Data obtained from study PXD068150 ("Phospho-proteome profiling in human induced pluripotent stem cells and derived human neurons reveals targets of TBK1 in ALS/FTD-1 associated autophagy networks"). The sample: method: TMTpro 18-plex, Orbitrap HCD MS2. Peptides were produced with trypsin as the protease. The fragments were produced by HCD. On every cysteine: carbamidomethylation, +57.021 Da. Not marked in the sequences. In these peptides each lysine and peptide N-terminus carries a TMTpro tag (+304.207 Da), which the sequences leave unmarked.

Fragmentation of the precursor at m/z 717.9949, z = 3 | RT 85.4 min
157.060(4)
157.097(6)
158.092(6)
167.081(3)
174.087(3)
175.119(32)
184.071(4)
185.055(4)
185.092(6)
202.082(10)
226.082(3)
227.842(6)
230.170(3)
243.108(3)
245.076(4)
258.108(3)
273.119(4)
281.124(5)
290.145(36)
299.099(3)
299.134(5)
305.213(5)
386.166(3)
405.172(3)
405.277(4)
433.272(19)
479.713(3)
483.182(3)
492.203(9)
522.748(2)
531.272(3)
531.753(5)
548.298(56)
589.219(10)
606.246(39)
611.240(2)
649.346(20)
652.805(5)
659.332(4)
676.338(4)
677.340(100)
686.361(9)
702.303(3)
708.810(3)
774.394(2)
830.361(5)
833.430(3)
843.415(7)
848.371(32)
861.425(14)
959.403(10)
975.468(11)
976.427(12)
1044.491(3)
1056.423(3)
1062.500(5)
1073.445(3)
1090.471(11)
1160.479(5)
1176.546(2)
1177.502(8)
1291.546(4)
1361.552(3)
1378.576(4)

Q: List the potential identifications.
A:
1. QDEPSNSNQEINSDDR, probability 99%

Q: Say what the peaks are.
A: y1 (175.119), y2 (290.145), y3 (405.172), y4 (492.203), y5 (606.246), y7 (848.371), y8 (976.427), y9 (1090.471), y10 (1177.502), y11 (1291.546), y12 (1378.576), b1 (433.272), b2 (548.298), b3 (677.340), b4 (774.394), b5 (861.425), b6 (975.468), b7 (1062.500), b8 (1176.546), y1-17 (158.092), y2-17 (273.119), y5-17 (589.219), y6-17 (702.303), y7-18 (830.361), y8-17 (959.403), y8-18^2 (479.713), y9-17 (1073.445), y10-17 (1160.479), y12-17 (1361.552), b2-17 (531.272), b3-18 (659.332), b5-18 (843.415), b7-18 (1044.491), a1 (405.277), a3 (649.346), a5 (833.430), internal PS-28 (157.097), internal PS-18 (167.081), internal SN-28 (174.087), internal SN-18 (184.071), internal PS (185.092), internal SN (202.082), internal NQ (243.108), internal DE (245.076), internal QE (258.108), internal PSN-18 (281.124), internal PSN (299.134), internal PSNS (386.166), cleaved tag (305.213)

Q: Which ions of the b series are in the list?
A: b1, b2, b3, b4, b5, b6, b7 and b8.

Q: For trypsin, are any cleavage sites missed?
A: No, none.

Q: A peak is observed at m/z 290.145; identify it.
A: m/z 290.145 corresponds to y2, i.e. the last 2 residues (DR), charge 1+.

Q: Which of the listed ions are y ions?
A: y1, y2, y3, y4, y5, y7, y8, y9, y10, y11 and y12.